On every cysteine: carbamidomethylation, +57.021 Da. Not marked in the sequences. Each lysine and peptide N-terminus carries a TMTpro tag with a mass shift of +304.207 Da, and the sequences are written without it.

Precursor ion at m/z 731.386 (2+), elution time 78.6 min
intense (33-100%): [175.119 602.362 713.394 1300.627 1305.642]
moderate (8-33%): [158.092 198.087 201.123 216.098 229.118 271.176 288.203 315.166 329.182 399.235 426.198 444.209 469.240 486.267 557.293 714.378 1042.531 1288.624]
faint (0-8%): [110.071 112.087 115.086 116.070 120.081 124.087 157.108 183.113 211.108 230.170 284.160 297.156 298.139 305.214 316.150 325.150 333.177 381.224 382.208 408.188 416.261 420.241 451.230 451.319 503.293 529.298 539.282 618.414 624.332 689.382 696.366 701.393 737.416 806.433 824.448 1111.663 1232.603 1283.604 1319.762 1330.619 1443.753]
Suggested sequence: DGFLSFQTSR 99%
Elemental formula: C59[13C]7H101N15[15N]2O20 | Calculated monoisotopic mass: 1460.7584 Da | Matched intensity: 19% | Bond coverage: 5 of 9 | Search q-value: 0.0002 | From protein: Trafficking protein particle complex subunit 1 (Trappc1, Q2KMM2) | Taxon: Rattus norvegicus
Annotated peaks:
112.087,immonium R-NH3
120.081,immonium F
157.108,y1-H2O
158.092,y1-NH3
175.119,y1
305.214,cleaved tag
420.241,b1
624.332,b3
737.416,b4
806.433,b5-H2O
824.448,b5
1042.531,y9

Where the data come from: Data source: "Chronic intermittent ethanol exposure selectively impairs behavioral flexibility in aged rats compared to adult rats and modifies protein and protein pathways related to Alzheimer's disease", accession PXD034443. Sample species: Rattus norvegicus. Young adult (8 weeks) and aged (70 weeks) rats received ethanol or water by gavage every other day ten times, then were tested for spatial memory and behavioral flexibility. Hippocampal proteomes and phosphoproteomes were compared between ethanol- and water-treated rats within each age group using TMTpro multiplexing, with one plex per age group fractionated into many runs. The protease here was trypsin. Measured on Q Exactive HF.